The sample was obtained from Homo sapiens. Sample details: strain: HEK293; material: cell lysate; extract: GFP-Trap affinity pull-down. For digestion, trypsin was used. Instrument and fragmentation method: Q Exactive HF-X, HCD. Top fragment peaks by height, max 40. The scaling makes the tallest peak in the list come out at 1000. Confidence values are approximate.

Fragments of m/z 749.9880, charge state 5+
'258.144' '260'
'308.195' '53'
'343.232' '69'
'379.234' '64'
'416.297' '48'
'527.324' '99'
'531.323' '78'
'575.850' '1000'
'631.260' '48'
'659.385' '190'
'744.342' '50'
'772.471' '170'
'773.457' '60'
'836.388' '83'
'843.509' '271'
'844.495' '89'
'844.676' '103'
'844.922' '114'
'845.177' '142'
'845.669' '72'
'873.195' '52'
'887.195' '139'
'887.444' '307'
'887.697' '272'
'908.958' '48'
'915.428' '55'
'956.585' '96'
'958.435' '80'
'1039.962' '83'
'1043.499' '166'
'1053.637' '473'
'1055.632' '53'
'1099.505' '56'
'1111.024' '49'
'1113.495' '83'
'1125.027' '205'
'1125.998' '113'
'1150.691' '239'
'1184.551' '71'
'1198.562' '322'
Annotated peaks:
m/z 416.297: y3 +LKR
m/z 531.323: y4 +D
m/z 659.385: y5 +Q
m/z 772.471: y6 +I
m/z 843.509: y7 +A
m/z 956.585: y8 +L
m/z 1053.637: y9 +P
m/z 527.324: y9++
m/z 1150.691: y10 +P
m/z 575.850: y10++
m/z 258.144: b3 +SLG
m/z 308.195: int. PPL
m/z 379.234: int. PPLA
Leading candidate: SLGLSDEEIVKFSEAEHWLDYFPPLAIQDLKR 90%
Modified residues: none; Molecular formula: C173H261N41O52; Calculated monoisotopic mass: 3744.9039 Da; Precursor error: -0.1 ppm; Intensity explained: 50%; Cleavages seen: 9 of 31; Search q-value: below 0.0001; Source protein: Leucine--tRNA ligase, cytoplasmic (LARS1, Q9P2J5); Position in protein: 163-194; Taxon: Homo sapiens; Neutral mass: 3744.904 Da